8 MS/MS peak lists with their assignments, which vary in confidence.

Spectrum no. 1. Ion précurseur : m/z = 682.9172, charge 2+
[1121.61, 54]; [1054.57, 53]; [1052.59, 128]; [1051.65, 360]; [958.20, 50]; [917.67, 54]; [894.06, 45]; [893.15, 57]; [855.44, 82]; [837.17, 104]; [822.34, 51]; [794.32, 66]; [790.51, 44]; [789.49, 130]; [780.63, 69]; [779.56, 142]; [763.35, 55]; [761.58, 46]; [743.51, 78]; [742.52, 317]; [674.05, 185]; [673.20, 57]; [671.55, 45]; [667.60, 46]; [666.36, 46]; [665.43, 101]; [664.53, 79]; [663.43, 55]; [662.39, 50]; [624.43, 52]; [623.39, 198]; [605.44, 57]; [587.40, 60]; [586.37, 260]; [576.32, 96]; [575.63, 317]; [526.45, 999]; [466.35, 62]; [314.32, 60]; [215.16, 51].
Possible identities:
1) TIVPVLGVPVQSR, probability 90%
Modified residues: none
Explained intensity: 73%
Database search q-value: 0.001
Order not shown by the fragments: T1-I2, P4-V5, G7-V8, P9-R13
Peaks accounted for: [(215.16, "b2"), (314.32, "b3"), (526.45, "y10++"), (575.63, "y11++"), (586.37, "y5"), (587.40, "y5 iso1"), (605.44, "b6-H2O"), (623.39, "b6"), (624.43, "b6 iso1"), (662.39, "b7-H2O"), (663.43, "b7-NH3"), (674.05, "precursor-H2O++"), (742.52, "y7"), (743.51, "y7 iso1"), (761.58, "b8-H2O"), (779.56, "b8"), (780.63, "b8 iso1"), (855.44, "y8"), (1051.65, "y10"), (1052.59, "y10 iso1")]

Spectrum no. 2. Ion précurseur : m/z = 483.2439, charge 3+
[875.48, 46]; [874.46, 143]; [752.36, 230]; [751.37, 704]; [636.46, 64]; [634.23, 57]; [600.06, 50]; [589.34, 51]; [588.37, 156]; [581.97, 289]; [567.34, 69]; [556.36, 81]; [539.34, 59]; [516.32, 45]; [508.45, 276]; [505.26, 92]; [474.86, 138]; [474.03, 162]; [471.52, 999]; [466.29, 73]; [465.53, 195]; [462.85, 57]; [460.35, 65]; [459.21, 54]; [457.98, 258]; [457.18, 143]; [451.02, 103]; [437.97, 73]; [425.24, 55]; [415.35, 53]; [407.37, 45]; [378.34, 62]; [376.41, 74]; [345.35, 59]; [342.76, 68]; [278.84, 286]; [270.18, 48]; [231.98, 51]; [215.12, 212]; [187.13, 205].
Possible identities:
1) EGVFTDKDPNIGR, probability 98%
Modified residues: none
Explained intensity: 34%
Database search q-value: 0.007
Order not shown by the fragments: E1-G2, D6-D8, P9-N10, G12-R13
Peaks accounted for: [(187.13, "b2"), (215.12, "y2-NH3"), (231.98, "y2"), (278.84, "y5++"), (345.35, "y3"), (457.98, "y8++"), (508.45, "y9++"), (516.32, "b5-H2O"), (539.34, "y5-NH3"), (556.36, "y5"), (581.97, "y10++"), (874.46, "b8-H2O"), (875.48, "b8-H2O iso1")]

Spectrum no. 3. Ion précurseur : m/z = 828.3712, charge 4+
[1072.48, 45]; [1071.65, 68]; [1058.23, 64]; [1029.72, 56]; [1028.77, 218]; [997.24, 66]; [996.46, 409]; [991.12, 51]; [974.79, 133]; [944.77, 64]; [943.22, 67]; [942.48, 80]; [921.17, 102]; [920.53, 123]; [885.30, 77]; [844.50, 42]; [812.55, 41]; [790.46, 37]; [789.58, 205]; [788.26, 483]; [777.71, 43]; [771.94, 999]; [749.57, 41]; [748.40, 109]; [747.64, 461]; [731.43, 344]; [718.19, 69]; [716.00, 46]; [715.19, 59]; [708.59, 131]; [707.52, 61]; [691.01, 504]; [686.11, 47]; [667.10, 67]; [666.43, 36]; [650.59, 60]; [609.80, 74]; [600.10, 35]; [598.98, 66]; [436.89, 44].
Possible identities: no reliable match

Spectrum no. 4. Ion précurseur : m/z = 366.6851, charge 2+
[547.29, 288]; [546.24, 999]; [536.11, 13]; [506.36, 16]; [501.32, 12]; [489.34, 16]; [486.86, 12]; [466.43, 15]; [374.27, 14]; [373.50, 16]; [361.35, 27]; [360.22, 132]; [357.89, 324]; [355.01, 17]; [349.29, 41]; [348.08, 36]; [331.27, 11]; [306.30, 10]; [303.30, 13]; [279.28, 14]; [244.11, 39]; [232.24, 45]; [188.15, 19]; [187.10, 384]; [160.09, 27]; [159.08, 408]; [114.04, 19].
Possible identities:
1) SVGEGAGR, probability 85%
Modified residues: none
Explained intensity: 89%
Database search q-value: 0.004
Order not shown by the fragments: S1-V2, G5-A6, G7-R8
Peaks accounted for: [(159.08, "a2"), (187.10, "b2"), (232.24, "y2"), (244.11, "b3"), (357.89, "precursor-H2O++"), (360.22, "y4"), (361.35, "y4 iso1"), (546.24, "y6"), (547.29, "y6 iso1")]

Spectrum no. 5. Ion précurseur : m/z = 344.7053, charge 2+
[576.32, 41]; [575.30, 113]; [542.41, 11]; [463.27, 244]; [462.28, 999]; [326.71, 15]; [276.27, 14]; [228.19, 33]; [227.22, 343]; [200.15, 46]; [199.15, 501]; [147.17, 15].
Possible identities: not identified

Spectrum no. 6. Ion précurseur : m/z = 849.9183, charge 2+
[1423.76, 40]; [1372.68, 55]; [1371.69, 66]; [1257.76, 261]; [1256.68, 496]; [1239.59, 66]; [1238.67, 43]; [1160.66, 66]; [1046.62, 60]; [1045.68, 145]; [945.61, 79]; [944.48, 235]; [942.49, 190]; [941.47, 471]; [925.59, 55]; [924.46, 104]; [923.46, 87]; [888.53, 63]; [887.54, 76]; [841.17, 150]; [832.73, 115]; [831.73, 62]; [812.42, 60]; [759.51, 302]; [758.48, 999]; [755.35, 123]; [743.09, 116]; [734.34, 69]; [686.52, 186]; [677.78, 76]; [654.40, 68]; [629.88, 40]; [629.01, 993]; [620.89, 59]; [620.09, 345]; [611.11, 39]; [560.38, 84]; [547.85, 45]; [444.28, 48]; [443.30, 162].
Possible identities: no confident match

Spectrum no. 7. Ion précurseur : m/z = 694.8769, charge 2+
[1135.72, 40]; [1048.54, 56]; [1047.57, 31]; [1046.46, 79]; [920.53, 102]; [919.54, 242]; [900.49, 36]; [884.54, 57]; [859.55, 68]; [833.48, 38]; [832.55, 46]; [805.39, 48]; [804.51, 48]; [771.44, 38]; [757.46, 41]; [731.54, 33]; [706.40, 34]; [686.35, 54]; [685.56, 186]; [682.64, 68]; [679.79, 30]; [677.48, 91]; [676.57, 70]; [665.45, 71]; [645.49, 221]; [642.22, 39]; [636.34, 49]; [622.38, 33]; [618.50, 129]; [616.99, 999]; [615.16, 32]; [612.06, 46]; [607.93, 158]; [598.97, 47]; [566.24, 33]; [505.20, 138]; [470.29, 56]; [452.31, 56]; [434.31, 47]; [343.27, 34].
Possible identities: none found

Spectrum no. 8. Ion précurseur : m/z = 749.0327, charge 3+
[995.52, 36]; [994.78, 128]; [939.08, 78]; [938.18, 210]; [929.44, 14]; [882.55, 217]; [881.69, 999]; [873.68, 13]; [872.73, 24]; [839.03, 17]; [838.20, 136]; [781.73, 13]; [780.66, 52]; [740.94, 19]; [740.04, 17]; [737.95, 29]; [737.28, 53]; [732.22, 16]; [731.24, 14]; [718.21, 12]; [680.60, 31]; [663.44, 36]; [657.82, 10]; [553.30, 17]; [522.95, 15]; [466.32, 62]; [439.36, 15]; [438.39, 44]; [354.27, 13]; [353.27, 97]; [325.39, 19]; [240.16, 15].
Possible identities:
1) EQLISDAETTITHIQEDSSK, probability 90%
Modified residues: none
Explained intensity: 71%
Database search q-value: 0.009
Order not shown by the fragments: E1-Q2, A7-E8, T9-K20
Peaks accounted for: [(353.27, "b3-H2O"), (354.27, "b3-H2O iso1"), (466.32, "b4-H2O"), (663.44, "y18+++"), (680.60, "y12++"), (780.66, "y14++"), (838.20, "y15++"), (881.69, "y16++"), (938.18, "y17++"), (994.78, "y18++")]

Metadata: Organisms in this study: Bathymodiolus thermophilus and Bathymodiolus azoricus. Experimental condition: material: gill tissue. Cleavage enzyme: trypsin. Low-resolution MS/MS; allow 0.5 m/z on fragment masses.